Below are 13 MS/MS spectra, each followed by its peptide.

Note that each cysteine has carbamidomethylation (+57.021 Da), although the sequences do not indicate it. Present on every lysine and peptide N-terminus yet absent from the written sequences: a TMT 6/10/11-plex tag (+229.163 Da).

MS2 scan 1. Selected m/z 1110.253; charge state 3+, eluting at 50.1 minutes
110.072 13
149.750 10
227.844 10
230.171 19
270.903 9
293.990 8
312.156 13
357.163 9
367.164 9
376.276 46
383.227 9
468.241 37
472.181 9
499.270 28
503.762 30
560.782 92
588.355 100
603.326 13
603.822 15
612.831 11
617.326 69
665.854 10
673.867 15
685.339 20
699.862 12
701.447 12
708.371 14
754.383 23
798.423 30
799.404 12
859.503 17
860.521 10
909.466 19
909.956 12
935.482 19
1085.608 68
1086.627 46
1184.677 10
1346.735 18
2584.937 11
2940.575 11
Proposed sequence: GPDGELHANLLCPVDVLDVPEGTLPDK [almost certain, 99%]
Peak identities:
| m/z | ion |
|---|---|
| 376.276 | y1 +K |
| 588.355 | y3 +PD |
| 701.447 | y4 +L |
| 859.503 | y6 +GT |
| 1085.608 | y8 +PE |
| 1184.677 | y9 +V |
| 499.270 | b3 +GPD |
| 685.339 | b5 +GE |
| 798.423 | b6 +L |
| 935.482 | b7 +H |
| 468.241 | b7^2+ |
| 503.762 | b8^2+ +A |
| 560.782 | b9^2+ +N |
| 617.326 | b10^2+ +L |
| 1346.735 | b11 +L |
| 673.867 | b11^2+ |
| 909.466 | b15^2+ |
| 312.156 | internal PVD |
| 110.072 | Imm-H |
| 230.171 | whole tag |

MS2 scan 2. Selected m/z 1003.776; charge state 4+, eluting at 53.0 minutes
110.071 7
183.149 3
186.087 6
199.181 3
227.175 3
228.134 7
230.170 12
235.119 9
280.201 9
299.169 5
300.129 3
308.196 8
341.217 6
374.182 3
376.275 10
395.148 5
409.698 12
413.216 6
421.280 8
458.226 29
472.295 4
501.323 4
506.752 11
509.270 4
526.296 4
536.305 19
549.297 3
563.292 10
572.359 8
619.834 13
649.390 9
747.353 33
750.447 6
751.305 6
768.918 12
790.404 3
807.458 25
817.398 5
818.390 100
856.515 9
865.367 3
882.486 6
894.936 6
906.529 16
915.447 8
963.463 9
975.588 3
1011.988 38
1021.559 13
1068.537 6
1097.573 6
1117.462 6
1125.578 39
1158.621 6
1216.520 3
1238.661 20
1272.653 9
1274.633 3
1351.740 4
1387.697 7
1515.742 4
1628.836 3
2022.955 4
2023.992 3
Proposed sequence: LECDAPPIILNANLLLPHCLQDNHDVGTICK [almost certain, 99%]
Peak identities:
| m/z | ion |
|---|---|
| 376.275 | y1 +K |
| 536.305 | y2 +C |
| 649.390 | y3 +I |
| 750.447 | y4 +T |
| 807.458 | y5 +G |
| 906.529 | y6 +V |
| 1021.559 | y7 +D |
| 1158.621 | y8 +H |
| 1272.653 | y9 +N |
| 1387.697 | y10 +D |
| 1515.742 | y11 +Q |
| 1628.836 | y12 +L |
| 894.936 | y13^2+ +C |
| 963.463 | y14^2+ +H |
| 2022.955 | y15 +P |
| 1011.988 | y15^2+ |
| 1068.537 | y16^2+ +L |
| 472.295 | b2 +LE |
| 747.353 | b4 +CD |
| 818.390 | b5 +A |
| 915.447 | b6 +P |
| 1125.578 | b8 +PI |
| 1238.661 | b9 +I |
| 1351.740 | b10 +L |
| 186.087 | internal NA |
| 199.181 | internal II-28 |
| 227.175 | internal II |
| 228.134 | internal LN |
| 235.119 | internal PH |
| 299.169 | internal LNA |
| 300.129 | internal NAN |
| 308.196 | internal PPI |
| 341.217 | internal ILN |
| 395.148 | internal PHC |
| 413.216 | internal LNAN |
| 421.280 | internal PPII |
| 110.071 | Imm-H |
| 230.170 | whole tag |

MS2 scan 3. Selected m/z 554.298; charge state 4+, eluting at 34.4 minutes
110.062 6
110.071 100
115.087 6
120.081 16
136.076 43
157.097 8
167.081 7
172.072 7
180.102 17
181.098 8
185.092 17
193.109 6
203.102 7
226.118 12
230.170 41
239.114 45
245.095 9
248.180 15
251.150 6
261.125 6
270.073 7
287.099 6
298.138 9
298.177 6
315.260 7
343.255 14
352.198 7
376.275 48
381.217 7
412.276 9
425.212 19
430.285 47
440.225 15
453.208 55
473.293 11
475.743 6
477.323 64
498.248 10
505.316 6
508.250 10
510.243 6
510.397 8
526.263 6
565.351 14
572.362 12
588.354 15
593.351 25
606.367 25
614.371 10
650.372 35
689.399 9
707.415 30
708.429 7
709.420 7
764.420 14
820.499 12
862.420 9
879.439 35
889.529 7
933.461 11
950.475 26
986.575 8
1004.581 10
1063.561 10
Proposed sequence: ISYGNDALM[Oxidation]PSLTETK [almost certain, 99%]
Peak identities:
| m/z | ion |
|---|---|
| 376.275 | y1 +K |
| 477.323 | y2 +T |
| 606.367 | y3 +E |
| 707.415 | y4 +T |
| 820.499 | y5 +L |
| 1004.581 | y7 +PS |
| 343.255 | b1 +I |
| 430.285 | b2 +S |
| 593.351 | b3 +Y |
| 650.372 | b4 +G |
| 764.420 | b5 +N |
| 879.439 | b6 +D |
| 950.475 | b7 +A |
| 1063.561 | b8 +L |
| 588.354 | y3-18 |
| 689.399 | y4-18 |
| 889.529 | y6-18 |
| 986.575 | y7-18 |
| 412.276 | b2-18 |
| 862.420 | b6-17 |
| 933.461 | b7-17 |
| 315.260 | a1 |
| 565.351 | a3 |
| 157.097 | internal PS-28 |
| 167.081 | internal PS-18 |
| 172.072 | internal GN |
| 185.092 | internal PS |
| 245.095 | internal M[Oxidation]P |
| 261.125 | internal LM[Oxidation] |
| 287.099 | internal GND |
| 298.177 | internal PSL |
| 136.076 | Imm-Y |
| 230.170 | whole tag |

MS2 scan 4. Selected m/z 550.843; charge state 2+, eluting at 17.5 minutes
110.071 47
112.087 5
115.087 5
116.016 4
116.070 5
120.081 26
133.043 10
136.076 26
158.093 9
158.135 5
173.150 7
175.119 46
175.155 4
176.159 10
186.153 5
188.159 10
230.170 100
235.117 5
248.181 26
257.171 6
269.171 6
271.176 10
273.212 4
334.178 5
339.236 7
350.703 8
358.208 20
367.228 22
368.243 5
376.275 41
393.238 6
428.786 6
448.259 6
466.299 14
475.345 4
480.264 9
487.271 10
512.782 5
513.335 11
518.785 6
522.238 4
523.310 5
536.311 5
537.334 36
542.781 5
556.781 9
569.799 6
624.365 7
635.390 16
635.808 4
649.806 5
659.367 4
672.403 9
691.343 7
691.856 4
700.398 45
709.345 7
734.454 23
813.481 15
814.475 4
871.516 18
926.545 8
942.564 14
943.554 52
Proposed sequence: HVAYIIR [almost certain, 98%]
Peak identities:
| m/z | ion |
|---|---|
| 175.119 | y1 +R |
| 635.390 | y5 |
| 734.454 | y6 +V |
| 367.228 | b1 +H |
| 466.299 | b2 +V |
| 537.334 | b3 +A |
| 700.398 | b4 +Y |
| 350.703 | b4^2+ |
| 813.481 | b5 +I |
| 158.093 | y1-17 |
| 271.176 | y2-17 |
| 339.236 | a1 |
| 672.403 | a4 |
| 334.178 | internal VAY |
| 110.071 | Imm-H |
| 112.087 | Imm-R-17 |
| 136.076 | Imm-Y |
| 230.170 | whole tag |

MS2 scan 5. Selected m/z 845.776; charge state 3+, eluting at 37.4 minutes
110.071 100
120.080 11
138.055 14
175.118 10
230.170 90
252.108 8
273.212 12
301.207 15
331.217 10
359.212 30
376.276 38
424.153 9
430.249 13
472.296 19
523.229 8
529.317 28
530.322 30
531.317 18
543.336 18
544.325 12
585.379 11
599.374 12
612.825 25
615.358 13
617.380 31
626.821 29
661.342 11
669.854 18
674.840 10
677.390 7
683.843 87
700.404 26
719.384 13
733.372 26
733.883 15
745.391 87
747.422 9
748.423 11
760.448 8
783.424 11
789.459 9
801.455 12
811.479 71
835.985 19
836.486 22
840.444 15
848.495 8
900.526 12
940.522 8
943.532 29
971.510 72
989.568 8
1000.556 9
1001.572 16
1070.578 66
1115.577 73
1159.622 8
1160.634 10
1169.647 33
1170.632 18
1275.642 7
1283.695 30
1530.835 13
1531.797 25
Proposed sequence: EALSDVVGDHNVVCPVAQLAGR [almost certain, 99%]
Peak identities:
| m/z | ion |
|---|---|
| 175.118 | y1 +R |
| 544.325 | y5 |
| 615.358 | y6 +A |
| 811.479 | y8 +PV |
| 971.510 | y9 +C |
| 1070.578 | y10 +V |
| 1169.647 | y11 +V |
| 1283.695 | y12 +N |
| 359.212 | b1 +E |
| 430.249 | b2 +A |
| 543.336 | b3 +L |
| 745.391 | b5 +SD |
| 943.532 | b7 +VV |
| 1000.556 | b8 +G |
| 1115.577 | b9 +D |
| 626.821 | b10^2+ +H |
| 683.843 | b11^2+ +N |
| 733.372 | b12^2+ +V |
| 674.840 | b11-18^2+ |
| 331.217 | a1 |
| 252.108 | internal HN |
| 110.071 | Imm-H |
| 230.170 | whole tag |

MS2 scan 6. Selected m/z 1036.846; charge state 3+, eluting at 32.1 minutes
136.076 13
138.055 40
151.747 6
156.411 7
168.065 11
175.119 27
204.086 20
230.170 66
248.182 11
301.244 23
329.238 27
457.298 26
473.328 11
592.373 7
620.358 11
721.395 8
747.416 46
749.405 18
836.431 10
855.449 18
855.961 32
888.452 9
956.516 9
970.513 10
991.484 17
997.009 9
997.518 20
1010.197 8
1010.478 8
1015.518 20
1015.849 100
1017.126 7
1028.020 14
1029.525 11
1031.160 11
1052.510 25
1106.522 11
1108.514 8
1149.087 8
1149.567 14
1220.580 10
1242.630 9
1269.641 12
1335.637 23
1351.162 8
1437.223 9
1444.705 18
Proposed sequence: VQYESSEPADFKVDEDGM[Oxidation]VYAVR [highly likely, 90%]
Peak identities:
| m/z | ion |
|---|---|
| 175.119 | y1 +R |
| 329.238 | b1 +V |
| 457.298 | b2 +Q |
| 620.358 | b3 +Y |
| 749.405 | b4 +E |
| 836.431 | b5 +S |
| 1052.510 | b7 +SE |
| 1149.567 | b8 +P |
| 1220.580 | b9 +A |
| 1335.637 | b10 +D |
| 747.416 | y7-64 |
| 991.484 | y9-64 |
| 301.244 | a1 |
| 592.373 | a3 |
| 1015.518 | precursor-64^3+ |
| 1031.160 | precursor-17^3+ |
| 136.076 | Imm-Y |
| 230.170 | whole tag |

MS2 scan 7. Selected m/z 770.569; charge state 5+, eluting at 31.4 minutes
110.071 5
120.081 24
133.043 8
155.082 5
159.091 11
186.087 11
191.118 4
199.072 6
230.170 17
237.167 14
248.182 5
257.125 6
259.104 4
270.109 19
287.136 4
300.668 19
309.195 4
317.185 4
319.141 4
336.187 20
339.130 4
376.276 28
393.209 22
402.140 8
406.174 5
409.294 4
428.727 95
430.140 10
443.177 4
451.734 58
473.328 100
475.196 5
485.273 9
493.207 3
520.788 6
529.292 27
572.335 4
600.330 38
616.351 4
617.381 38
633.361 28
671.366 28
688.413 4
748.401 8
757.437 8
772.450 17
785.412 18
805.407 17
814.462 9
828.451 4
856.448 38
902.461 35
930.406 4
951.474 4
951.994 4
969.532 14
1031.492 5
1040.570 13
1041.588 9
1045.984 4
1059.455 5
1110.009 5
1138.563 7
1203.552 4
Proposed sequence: GGGQAANALAFGNSWQEETRPGCGATEPGDCPK [highly likely, 90%]
Peak identities:
| m/z | ion |
|---|---|
| 376.276 | y1 +K |
| 473.328 | y2 +P |
| 237.167 | y2^2+ |
| 633.361 | y3 +C |
| 317.185 | y3^2+ |
| 805.407 | y5 +GD |
| 902.461 | y6 +P |
| 451.734 | y6^2+ |
| 529.292 | b4 |
| 600.330 | b5 +A |
| 671.366 | b6 +A |
| 785.412 | b7 +N |
| 856.448 | b8 +A |
| 969.532 | b9 +L |
| 1040.570 | b10 +A |
| 572.335 | a5 |
| 828.451 | a8 |
| 155.082 | internal PG |
| 186.087 | internal GQ |
| 257.125 | internal GQA |
| 259.104 | internal GNS |
| 270.109 | internal PGD |
| 319.141 | internal FGN |
| 406.174 | internal FGNS |
| 430.140 | internal PGDC |
| 120.081 | Imm-F |
| 133.043 | Imm-C(cam) |
| 159.091 | Imm-W |
| 230.170 | whole tag |

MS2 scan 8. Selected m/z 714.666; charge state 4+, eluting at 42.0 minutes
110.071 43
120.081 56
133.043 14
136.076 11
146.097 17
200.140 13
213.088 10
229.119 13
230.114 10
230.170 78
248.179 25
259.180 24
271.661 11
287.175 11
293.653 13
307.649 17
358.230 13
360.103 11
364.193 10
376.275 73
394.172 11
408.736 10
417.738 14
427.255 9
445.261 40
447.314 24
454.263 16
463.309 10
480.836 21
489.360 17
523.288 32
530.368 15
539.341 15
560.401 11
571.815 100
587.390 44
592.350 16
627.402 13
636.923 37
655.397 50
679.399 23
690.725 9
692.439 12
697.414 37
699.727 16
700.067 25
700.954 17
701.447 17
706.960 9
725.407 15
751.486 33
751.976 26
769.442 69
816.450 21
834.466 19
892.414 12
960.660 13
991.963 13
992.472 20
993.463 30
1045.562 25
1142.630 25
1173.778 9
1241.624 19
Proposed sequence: QSPINIDEDLTQVNVNLKK [almost certain, 98%]
Peak identities:
| m/z | ion |
|---|---|
| 376.275 | y1 +K |
| 960.660 | y4 +NLK |
| 480.836 | y4^2+ |
| 530.368 | y5^2+ +V |
| 1173.778 | y6 +N |
| 587.390 | y6^2+ |
| 636.923 | y7^2+ +V |
| 700.954 | y8^2+ +Q |
| 751.486 | y9^2+ +T |
| 358.230 | b1 +Q |
| 445.261 | b2 +S |
| 655.397 | b4 +PI |
| 769.442 | b5 +N |
| 1241.624 | b9 |
| 692.439 | y8-17^2+ |
| 427.255 | b2-18 |
| 627.402 | a4 |
| 360.103 | internal DED |
| 230.170 | whole tag |

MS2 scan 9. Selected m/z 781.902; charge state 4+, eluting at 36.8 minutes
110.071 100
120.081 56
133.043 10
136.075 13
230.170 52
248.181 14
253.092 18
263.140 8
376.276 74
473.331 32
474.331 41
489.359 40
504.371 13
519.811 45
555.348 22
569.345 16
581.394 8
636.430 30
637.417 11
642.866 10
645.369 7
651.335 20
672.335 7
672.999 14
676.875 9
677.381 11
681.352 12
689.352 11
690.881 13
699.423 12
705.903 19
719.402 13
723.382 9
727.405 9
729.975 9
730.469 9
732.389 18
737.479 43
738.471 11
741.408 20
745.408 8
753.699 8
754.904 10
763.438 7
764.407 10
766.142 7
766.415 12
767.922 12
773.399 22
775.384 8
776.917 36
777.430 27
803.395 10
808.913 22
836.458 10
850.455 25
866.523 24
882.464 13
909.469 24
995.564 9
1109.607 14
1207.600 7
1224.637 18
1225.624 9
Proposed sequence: LVRPEVDVM[Oxidation]CTAFHDNEETFLK [almost certain, 99%]
Peak identities:
| m/z | ion |
|---|---|
| 376.276 | y1 +K |
| 489.359 | y2 +L |
| 636.430 | y3 +F |
| 737.479 | y4 +T |
| 866.523 | y5 +E |
| 995.564 | y6 +E |
| 1109.607 | y7 +N |
| 1224.637 | y8 +D |
| 681.352 | y9^2+ +H |
| 519.811 | b7^2+ |
| 569.345 | b8^2+ +V |
| 642.866 | b9^2+ +M[Oxidation] |
| 773.399 | b11^2+ +CT |
| 808.913 | b12^2+ +A |
| 882.464 | b13^2+ +F |
| 753.699 | b17^3+ |
| 1207.600 | y8-17 |
| 672.335 | y9-18^2+ |
| 581.394 | b3-17 |
| 764.407 | b11-18^2+ |
| 253.092 | internal HD |
| 110.071 | Imm-H |
| 120.081 | Imm-F |
| 133.043 | Imm-C(cam) |
| 230.170 | whole tag |

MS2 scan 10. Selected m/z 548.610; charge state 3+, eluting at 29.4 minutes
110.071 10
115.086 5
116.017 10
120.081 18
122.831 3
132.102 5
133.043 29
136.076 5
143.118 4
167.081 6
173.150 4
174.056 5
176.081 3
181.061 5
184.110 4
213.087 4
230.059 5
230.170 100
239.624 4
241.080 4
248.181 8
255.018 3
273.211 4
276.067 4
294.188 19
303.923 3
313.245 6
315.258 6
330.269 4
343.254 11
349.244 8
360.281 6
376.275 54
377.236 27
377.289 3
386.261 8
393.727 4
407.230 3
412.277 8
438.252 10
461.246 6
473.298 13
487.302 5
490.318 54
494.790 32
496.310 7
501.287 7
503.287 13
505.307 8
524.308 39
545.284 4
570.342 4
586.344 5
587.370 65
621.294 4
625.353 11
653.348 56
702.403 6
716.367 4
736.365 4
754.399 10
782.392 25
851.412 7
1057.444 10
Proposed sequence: FFEECDPNK [almost certain, 99%]
Peak identities:
| m/z | ion |
|---|---|
| 376.275 | y1 +K |
| 490.318 | y2 +N |
| 587.370 | y3 +P |
| 294.188 | y3^2+ |
| 702.403 | y4 +D |
| 377.236 | b1 +F |
| 524.308 | b2 +F |
| 653.348 | b3 +E |
| 782.392 | b4 +E |
| 1057.444 | b6 +CD |
| 473.298 | y2-17 |
| 570.342 | y3-17 |
| 349.244 | a1 |
| 496.310 | a2 |
| 625.353 | a3 |
| 754.399 | a4 |
| 213.087 | internal DP |
| 276.067 | internal CD |
| 120.081 | Imm-F |
| 133.043 | Imm-C(cam) |
| 230.170 | whole tag |

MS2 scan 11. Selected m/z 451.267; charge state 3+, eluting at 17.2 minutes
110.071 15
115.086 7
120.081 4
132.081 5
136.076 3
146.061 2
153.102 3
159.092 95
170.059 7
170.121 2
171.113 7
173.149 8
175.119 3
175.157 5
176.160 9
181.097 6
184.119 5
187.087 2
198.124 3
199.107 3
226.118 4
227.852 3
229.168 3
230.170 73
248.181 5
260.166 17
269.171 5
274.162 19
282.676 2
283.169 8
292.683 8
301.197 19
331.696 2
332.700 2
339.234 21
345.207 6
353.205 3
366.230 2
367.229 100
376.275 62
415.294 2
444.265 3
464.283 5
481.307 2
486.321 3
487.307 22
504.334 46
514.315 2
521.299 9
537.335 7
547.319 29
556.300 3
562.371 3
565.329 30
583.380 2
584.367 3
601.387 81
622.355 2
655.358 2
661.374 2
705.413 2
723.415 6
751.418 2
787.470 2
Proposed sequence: HPTWPQK [almost certain, 99%]
Peak identities:
| m/z | ion |
|---|---|
| 376.275 | y1 +K |
| 504.334 | y2 +Q |
| 601.387 | y3 +P |
| 301.197 | y3^2+ |
| 787.470 | y4 +W |
| 367.229 | b1 +H |
| 184.119 | b1^2+ |
| 464.283 | b2 +P |
| 565.329 | b3 +T |
| 283.169 | b3^2+ |
| 486.321 | y2-18 |
| 487.307 | y2-17 |
| 583.380 | y3-18 |
| 584.367 | y3-17 |
| 292.683 | y3-17^2+ |
| 547.319 | b3-18 |
| 274.162 | b3-18^2+ |
| 339.234 | a1 |
| 537.335 | a3 |
| 171.113 | internal PT-28 |
| 181.097 | internal PT-18 |
| 198.124 | internal PQ-28 |
| 199.107 | internal PT |
| 226.118 | internal PQ |
| 110.071 | Imm-H |
| 159.092 | Imm-W |
| 230.170 | whole tag |

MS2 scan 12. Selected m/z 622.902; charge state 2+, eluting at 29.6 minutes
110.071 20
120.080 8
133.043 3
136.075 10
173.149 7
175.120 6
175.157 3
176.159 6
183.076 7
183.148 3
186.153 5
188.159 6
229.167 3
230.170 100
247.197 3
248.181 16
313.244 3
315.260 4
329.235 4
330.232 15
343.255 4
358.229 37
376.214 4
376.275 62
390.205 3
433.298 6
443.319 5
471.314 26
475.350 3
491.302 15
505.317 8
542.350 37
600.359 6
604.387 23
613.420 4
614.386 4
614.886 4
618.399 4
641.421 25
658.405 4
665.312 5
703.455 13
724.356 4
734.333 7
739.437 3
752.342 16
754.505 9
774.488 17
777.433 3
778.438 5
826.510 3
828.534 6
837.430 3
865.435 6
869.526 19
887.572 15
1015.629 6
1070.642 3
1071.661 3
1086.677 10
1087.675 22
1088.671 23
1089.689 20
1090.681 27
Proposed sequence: QLAVLDK [almost certain, 99%]
Peak identities:
| m/z | ion |
|---|---|
| 376.275 | y1 +K |
| 491.302 | y2 +D |
| 604.387 | y3 +L |
| 703.455 | y4 +V |
| 774.488 | y5 +A |
| 887.572 | y6 +L |
| 358.229 | b1 +Q |
| 471.314 | b2 +L |
| 542.350 | b3 +A |
| 641.421 | b4 +V |
| 754.505 | b5 +L |
| 869.526 | b6 +D |
| 330.232 | a1 |
| 443.319 | a2 |
| 613.420 | a4 |
| 614.386 | precursor-17^2+ |
| 230.170 | whole tag |
| 614.886 | precursor-17^2+ iso1 |

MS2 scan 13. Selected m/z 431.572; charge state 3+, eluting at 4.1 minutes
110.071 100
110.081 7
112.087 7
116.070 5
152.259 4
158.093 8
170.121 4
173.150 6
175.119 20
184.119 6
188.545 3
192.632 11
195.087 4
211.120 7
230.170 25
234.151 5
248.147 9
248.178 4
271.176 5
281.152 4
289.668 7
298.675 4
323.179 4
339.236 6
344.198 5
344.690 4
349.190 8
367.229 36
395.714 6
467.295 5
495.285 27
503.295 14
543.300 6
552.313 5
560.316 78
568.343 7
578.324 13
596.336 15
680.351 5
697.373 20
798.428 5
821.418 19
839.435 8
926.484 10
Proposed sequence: HQTHGSQLR [almost certain, 99%]
Peak identities:
| m/z | ion |
|---|---|
| 175.119 | y1 +R |
| 503.295 | y4 +SQL |
| 560.316 | y5 +G |
| 697.373 | y6 +H |
| 349.190 | y6^2+ |
| 798.428 | y7 +T |
| 926.484 | y8 +Q |
| 367.229 | b1 +H |
| 184.119 | b1^2+ |
| 495.285 | b2 +Q |
| 248.147 | b2^2+ |
| 596.336 | b3 +T |
| 298.675 | b3^2+ |
| 395.714 | b5^2+ +HG |
| 158.093 | y1-17 |
| 271.176 | y2-17 |
| 680.351 | y6-17 |
| 578.324 | b3-18 |
| 289.668 | b3-18^2+ |
| 339.236 | a1 |
| 467.295 | a2 |
| 568.343 | a3 |
| 195.087 | internal HG |
| 110.071 | Imm-H |
| 112.087 | Imm-R-17 |
| 230.170 | whole tag |

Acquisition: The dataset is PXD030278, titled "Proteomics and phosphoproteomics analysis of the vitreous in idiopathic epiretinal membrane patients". The sample is from Homo sapiens. Vitreous lysed with protease and phosphatase inhibitors, acetone-precipitated, trypsin-digested, TMT-labelled, high-pH RP fractionated into 9 fractions, IMAC phosphopeptide enrichment; nanoLC-MS/MS on Orbitrap Exploris 480 with FAIMS, DDA HCD. Recorded for this sample: material: vitreous humor. Protein digestion was performed with trypsin. The fragmentation method was HCD, and the measurements were made on Orbitrap Exploris 480.